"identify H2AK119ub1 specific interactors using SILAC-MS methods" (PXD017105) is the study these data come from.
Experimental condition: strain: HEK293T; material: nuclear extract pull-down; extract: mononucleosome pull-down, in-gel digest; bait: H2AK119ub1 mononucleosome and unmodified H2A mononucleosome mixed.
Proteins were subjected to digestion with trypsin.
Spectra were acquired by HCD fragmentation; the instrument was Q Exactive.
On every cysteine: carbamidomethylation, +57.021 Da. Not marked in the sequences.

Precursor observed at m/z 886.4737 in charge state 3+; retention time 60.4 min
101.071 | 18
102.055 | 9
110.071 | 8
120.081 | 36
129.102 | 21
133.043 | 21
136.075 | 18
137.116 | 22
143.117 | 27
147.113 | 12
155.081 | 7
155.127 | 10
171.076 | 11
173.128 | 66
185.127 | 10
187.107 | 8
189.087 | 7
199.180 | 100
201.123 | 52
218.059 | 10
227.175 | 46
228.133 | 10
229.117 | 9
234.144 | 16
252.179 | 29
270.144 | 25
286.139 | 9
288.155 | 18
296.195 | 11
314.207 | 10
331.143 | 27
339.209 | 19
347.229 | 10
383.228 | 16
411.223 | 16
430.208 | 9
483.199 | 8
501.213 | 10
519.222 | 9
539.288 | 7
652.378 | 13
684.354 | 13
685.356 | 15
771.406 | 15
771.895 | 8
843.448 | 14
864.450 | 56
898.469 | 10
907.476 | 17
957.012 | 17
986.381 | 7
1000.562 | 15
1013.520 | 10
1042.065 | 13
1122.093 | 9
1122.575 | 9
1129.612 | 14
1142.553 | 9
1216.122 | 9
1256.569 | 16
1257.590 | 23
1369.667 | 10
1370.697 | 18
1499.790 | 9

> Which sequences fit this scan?
LLSTCGLVQSVELQEK(+8)PDLAESPK(+8)
Conf.: 0.99

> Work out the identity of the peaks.
a2 at 199.18, y8 at 864.45, b2 at 227.18, y2 at 252.18, internal CGL at 331.14, y5 2+ at 270.14, y1-H2O at 137.12, imm(C(cam)) at 133.04, y3 at 339.21, imm(Q) at 101.07, y17 2+ at 957.01, y16 2+ at 907.48, y9 at 1000.56, y15 2+ at 843.45, y10 at 1129.61, y6 at 652.38, y19 2+ at 1042.07, b3-H2O at 296.20, b3 at 314.21, y1 at 155.13, y16-H2O 2+ at 898.47, y22 2+ at 1216.12, y20 2+ at 1122.09, imm(E) at 102.06, y13 at 1499.79, internal CGLV at 430.21, y5 at 539.29

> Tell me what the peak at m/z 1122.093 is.
The ion y20 2+ accounts for m/z 1122.093: the last 20 residues (CGLVQSVELQEKPDLAESPK), charge 2+.

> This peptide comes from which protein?
Ribosomal RNA-processing protein 7 homolog A (RRP7A, Q9Y3A4), residues 78 to 101.